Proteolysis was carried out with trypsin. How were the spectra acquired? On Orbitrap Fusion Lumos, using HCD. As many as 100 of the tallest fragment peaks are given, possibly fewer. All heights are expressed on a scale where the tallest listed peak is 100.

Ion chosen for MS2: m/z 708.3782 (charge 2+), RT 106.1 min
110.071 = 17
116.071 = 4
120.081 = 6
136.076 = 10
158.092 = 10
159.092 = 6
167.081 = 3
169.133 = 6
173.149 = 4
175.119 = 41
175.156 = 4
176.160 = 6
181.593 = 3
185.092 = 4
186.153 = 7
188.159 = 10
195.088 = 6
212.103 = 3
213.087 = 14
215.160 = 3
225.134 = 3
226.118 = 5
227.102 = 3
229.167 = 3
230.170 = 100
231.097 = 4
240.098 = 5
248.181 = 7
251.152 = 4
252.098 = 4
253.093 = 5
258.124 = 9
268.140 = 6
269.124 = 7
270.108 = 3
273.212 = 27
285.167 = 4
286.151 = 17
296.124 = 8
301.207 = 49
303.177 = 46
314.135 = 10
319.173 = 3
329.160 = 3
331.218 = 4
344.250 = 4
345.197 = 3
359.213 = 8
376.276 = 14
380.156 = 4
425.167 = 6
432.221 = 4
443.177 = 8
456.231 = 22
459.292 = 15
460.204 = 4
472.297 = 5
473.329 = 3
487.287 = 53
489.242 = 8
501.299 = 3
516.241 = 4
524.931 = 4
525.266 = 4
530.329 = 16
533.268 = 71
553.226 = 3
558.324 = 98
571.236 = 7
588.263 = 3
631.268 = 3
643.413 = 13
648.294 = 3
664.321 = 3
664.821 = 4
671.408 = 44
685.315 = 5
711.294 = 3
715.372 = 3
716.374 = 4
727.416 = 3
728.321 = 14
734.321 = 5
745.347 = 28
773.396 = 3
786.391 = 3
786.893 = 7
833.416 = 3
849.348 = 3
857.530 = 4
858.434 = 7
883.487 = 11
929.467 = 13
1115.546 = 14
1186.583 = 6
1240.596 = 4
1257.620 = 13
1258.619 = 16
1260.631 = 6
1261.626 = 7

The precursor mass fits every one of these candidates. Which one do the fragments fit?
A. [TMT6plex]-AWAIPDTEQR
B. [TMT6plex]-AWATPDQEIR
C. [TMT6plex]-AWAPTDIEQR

Option A, [TMT6plex]-AWAIPDTEQR.

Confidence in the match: very high
Assigned peaks: y1-NH3 (158.092), Imm-W (159.092), y1 (175.119), internal PD-CO (185.092), internal PD (213.087), whole tag (230.170), internal TE (231.097), internal WA (258.124), a1 (273.212), y2-H2O (285.167), y2-NH3 (286.151), internal PDT-H2O (296.124), b1 (301.207), y2 (303.177), internal PDT (314.135), y3 (432.221), internal PDTE (443.177), y8-H2O(2+) (456.231), a2 (459.292), b2 (487.287), y4-NH3 (516.241), a3 (530.329), y4 (533.268), b3 (558.324), internal PDTEQ (571.236), y5-NH3 (631.268), a4 (643.413), y5 (648.294), b4 (671.408), y6-NH3 (728.321), y6 (745.347), y7 (858.434), b6 (883.487), y8 (929.467), y9 (1115.546)